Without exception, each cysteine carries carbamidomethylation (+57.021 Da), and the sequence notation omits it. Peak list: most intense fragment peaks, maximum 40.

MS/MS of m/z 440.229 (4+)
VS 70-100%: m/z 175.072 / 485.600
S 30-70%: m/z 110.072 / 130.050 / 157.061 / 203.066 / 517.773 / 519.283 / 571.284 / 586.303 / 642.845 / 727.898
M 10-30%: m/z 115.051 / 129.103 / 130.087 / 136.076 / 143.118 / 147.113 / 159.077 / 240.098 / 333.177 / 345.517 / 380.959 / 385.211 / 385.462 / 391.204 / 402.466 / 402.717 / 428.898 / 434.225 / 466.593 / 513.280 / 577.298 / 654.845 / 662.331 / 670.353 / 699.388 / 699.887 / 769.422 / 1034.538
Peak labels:
  147.113 y1+
  333.177 y3+
  434.225 y4+
  571.284 y5+
  670.353 y6+
  769.422 y7+
  385.211 y7++
  1034.538 y9+
  517.773 y9++
  345.517 y9+++
  586.303 y10++
  391.204 y10+++
  642.845 y11++
  428.898 y11+++
  699.388 y12++
  466.593 y12+++
  727.898 y13++
  485.600 y13+++
  519.283 y14+++
  203.066 b2+
  129.103 y1-H2O+
  130.087 y1-NH3+
  577.298 y10-H2O++
  175.072 a2+
  159.077 internal-TG
  110.072 Imm-H
  699.887 y12++ isotope
Suggested sequence: DSTGLLHHQVVHTGEK
Probability correct: 99%
Close rivals: none
PTMs: none | Calculated mass: 1756.8856 Da | Explained intensity: 77% | Protein's organism: Homo sapiens | Order not fixed by the main ion series: D1-S2, H8-Q9, G14-E15

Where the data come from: The sample originates from Homo sapiens. Recorded for this sample: strain: U2OS; material: cells; method: Q Exactive HF; fraction: F3. Proteins were digested with trypsin. Fragmentation | HCD.